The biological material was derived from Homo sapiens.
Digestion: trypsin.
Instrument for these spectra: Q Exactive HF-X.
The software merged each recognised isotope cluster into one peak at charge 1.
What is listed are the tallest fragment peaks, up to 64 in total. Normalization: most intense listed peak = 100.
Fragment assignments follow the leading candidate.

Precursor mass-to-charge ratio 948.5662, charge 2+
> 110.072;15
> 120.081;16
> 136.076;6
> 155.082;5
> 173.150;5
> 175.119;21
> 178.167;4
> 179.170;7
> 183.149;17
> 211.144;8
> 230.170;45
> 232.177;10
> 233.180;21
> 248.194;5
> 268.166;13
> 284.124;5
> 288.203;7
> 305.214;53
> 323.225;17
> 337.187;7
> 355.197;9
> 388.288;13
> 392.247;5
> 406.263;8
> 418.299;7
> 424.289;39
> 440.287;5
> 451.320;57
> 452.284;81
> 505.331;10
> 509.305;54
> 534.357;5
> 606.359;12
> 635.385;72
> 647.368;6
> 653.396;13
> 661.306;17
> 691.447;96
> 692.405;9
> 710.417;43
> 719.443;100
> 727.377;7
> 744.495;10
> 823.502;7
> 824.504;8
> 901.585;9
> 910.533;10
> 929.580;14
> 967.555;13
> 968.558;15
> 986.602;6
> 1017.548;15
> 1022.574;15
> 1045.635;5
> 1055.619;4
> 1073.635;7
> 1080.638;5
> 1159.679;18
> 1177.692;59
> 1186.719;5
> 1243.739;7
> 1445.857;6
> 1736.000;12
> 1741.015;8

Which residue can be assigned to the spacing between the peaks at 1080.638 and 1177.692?
The peaks are 97.054 apart, matching proline (P) with residue mass 97.053.

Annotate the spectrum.
y1 +K(+304.21) = 451.32; y2 +W(+15.99) = 653.40; y3 +G = 710.42; y4 +L = 823.50; y5 +S = 910.53; y6 +G = 967.56; y7 +L = 1080.64; y8 +P = 1177.69; b1 +(+304.21)-F = 452.28; b2 +G = 509.31; b3 +P = 606.36; b4 +I = 719.44; b6 +PL = 929.58; b7 +G = 986.60; b8 +S = 1073.64; b9 +L = 1186.72; b10 +G = 1243.74; y2-H2O = 635.39; y3-H2O = 692.41; y8-H2O = 1159.68; b8-H2O = 1055.62; a1 = 424.29; a4 = 691.45; a6 = 901.59; a8 = 1045.64; internal-GP = 155.08; internal-PI-CO = 183.15; internal-PI = 211.14; internal-GPI = 268.17; internal-PLGS = 355.20; imm(F) = 120.08; whole tag = 305.21; y6 iso1 = 968.56

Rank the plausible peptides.
(+304.21)-FGPIPLGSLGW(+15.99)K(+304.21)
Match probability: 0.90